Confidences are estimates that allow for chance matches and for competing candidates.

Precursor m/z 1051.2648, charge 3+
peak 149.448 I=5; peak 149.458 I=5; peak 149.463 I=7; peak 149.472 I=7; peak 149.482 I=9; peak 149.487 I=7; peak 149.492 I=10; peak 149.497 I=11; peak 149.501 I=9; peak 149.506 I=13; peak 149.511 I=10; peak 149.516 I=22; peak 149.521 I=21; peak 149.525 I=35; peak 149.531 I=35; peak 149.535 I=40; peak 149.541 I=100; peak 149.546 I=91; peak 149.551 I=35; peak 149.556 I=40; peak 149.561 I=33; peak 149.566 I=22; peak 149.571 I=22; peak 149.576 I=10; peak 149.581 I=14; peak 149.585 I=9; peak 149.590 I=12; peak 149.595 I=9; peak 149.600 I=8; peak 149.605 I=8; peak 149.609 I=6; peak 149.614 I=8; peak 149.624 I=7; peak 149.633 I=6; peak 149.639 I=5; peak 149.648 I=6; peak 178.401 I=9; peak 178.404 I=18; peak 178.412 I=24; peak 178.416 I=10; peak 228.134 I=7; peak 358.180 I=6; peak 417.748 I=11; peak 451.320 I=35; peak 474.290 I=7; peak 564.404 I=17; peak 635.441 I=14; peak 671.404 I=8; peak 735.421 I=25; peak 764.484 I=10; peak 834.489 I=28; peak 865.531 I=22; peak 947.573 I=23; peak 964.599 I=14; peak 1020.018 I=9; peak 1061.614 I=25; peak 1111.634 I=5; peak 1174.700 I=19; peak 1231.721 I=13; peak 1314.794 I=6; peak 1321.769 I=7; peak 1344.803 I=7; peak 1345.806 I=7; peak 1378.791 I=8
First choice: (+304.21)-TITDVINIGIGGSDLGPLM(+15.99)VTEALK(+304.21)
Confidence in the match: almost certain
Monoisotopic mass: 3150.7707 Da | Backbone bonds with an ion: 16 of 24 | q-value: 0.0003 | Measured neutral mass: 3150.773 Da | Order not shown by the fragments: T1-D4, G11-L15, P17-L18
Assigned peaks:
228.134,internal GIG
358.180,internal PLM(+15.99)
451.320,y1
474.290,y6-NH3^2
564.404,y2
635.441,y3
735.421,b4
764.484,y4
834.489,b5
865.531,y5
947.573,b6
964.599,y6
1061.614,b7
1111.634,y7
1174.700,b8
1231.721,b9
1314.794,y10-CH4SO
1321.769,y9
1344.803,b10
1345.806,b10 iso1
1378.791,y10

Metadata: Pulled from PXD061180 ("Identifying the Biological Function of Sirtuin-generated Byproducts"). The sample derives from Homo sapiens. The sample: strain: HCT116; material: cell lysate; extract: soluble fraction after 48-58 °C heat gradient; multiplexed treatments: water control, O-acetyl-ADP-ribose, ADP-ribose, nicotinamide, NAD, AMP (1 mM each). The digestion used trypsin. Acquired on Orbitrap Fusion Lumos with HCD.